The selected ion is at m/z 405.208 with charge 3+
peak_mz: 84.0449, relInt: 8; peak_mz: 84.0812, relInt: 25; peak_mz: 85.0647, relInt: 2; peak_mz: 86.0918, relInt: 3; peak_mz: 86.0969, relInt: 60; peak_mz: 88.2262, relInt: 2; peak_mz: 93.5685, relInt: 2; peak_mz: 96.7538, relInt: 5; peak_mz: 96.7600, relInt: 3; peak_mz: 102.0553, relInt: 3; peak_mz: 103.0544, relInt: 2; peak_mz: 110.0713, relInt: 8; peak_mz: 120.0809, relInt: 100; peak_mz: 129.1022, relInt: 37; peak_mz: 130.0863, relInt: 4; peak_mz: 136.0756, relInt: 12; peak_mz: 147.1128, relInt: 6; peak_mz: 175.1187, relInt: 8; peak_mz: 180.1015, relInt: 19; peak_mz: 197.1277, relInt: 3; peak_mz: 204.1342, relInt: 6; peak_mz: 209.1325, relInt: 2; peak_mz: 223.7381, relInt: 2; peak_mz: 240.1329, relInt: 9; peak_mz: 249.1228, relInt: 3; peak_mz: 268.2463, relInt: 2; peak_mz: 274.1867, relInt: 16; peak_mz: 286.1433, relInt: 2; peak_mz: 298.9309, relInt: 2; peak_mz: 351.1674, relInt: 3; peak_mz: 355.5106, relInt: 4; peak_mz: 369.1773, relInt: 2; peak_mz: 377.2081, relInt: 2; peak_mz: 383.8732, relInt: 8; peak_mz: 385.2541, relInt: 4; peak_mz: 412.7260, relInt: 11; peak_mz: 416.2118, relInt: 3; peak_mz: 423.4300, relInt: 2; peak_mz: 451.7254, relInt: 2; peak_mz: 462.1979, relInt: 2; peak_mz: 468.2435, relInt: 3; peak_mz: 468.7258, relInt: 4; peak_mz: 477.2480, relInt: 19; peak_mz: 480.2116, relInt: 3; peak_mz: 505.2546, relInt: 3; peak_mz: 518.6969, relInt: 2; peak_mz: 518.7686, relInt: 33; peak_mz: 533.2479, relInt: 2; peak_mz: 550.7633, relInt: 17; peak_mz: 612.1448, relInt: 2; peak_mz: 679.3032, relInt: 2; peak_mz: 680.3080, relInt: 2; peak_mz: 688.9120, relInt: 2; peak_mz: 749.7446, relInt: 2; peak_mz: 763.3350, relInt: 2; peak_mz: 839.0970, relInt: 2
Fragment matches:
* 84.0449 = imm. E-H2O
* 86.0969 = imm. L/I
* 102.0553 = imm. E
* 110.0713 = imm. H
* 175.1187 = y1
* 197.1277 = b2-CH4SO
* 274.1867 = y2
* 377.2081 = y6++
* 383.8732 = p-CH4SO+++
* 412.7260 = y7++
* 468.2435 = y8-H2O++
* 477.2480 = y8++
* 518.7686 = y9-CH4SO++
* 550.7633 = y9++
Candidate peptides:
1) IM[Oxidation]EAHRGEVR [99%]
Modifications: oxidation on M2; Share of listed intensity explained: 40%

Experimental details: Taxonomy: Trichoplax sp. H2. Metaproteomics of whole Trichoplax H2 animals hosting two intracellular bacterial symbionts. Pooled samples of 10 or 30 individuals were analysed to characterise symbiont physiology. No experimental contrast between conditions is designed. Recorded for this sample: material: whole animals. The protein sample was treated with trypsin for digestion. Acquisition: HCD on Q Exactive.